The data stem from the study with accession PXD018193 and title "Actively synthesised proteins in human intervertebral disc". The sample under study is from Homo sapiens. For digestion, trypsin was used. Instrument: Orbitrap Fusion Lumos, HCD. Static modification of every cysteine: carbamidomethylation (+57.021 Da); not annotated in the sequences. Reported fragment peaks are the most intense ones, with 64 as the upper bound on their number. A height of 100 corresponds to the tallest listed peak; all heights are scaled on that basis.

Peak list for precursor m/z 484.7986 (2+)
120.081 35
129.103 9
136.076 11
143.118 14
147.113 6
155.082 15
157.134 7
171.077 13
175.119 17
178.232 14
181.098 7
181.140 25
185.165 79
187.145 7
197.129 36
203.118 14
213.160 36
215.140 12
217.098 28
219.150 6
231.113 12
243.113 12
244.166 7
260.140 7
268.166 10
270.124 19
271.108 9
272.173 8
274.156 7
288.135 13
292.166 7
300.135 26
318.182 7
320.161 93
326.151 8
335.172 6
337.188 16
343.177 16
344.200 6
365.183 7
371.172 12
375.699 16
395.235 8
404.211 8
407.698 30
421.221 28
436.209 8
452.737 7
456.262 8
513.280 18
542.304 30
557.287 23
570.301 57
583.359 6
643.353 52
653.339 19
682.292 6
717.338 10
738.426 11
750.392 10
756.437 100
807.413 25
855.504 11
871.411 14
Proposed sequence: LVLTFVDR(+6) (very strong, 99%)
Modified residues: a heavy SILAC label on R8
Precursor error: +2.9 ppm
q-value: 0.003
Source protein: Cartilage intermediate layer protein 1 (CILP, O75339)
Protein positions: 537-544
Species: Homo sapiens
Interpreted peaks:
mz,ion
181.140,y1
395.235,y3
542.304,y4
643.353,y5
756.437,y6
855.504,y7
213.160,b2
738.426,y6-H2O
185.165,a2
120.081,Imm-F